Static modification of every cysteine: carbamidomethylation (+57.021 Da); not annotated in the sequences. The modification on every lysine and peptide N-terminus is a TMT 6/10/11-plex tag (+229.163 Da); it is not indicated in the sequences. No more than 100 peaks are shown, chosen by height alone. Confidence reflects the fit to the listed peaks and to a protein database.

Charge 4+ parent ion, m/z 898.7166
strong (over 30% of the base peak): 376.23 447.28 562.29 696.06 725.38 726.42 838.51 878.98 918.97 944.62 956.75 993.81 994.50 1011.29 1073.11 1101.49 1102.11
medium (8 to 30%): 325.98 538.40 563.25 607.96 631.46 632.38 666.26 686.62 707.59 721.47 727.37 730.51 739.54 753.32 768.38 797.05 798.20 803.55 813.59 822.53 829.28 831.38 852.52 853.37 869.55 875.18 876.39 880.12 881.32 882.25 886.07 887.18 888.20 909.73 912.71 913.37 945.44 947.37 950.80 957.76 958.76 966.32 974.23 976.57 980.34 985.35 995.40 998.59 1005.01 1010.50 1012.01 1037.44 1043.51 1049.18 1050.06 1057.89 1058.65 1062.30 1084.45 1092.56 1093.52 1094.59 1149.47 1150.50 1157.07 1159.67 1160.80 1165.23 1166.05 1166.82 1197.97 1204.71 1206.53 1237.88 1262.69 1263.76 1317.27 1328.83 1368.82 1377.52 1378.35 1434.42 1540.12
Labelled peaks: 376.23 y1 +K, 447.28 y2 +A, 562.29 y3 +D, 725.38 y4 +Y, 838.51 y5 +I, 1262.69 y9, 696.06 y10 2+ +Q, 739.54 y11 2+ +S, 803.55 y12 2+ +Q, 909.73 y14 2+ +IV, 966.32 y15 2+ +L, 947.37 b6, 1149.47 b8 +DS, 944.62 b15 2+, 993.81 b16 2+ +V, 1101.49 b18 2+ +QS, 1434.42 b24 2+, 878.98 b14-H2O 2+, 1368.82 b23-H2O 2+, 563.25 y3 13C, 726.42 y4 13C, 1150.50 b8 13C
First choice: FETNPEDSPADQTLIVQSQPVEVIYDAK, 99%
PTMs: only the fixed ones
Molecular formula: C154[13C]8H253N35[15N]2O54
Calculated monoisotopic mass: 3590.8398 Da
Explained intensity: 32%
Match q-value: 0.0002
Source protein: Intermembrane lipid transfer protein VPS13C (VPS13C, Q709C8)
Residues: 612-639
Organism: Homo sapiens
Order taken from the database: F1-E6, D7-S8, P9-T13, P20-V23

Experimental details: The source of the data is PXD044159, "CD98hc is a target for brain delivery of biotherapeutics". The sample comes from Homo sapiens. enzyme=trypsin. Note that the data were acquired on Orbitrap Fusion with CID fragmentation. The fragment scans are low resolution (about ±0.5 m/z).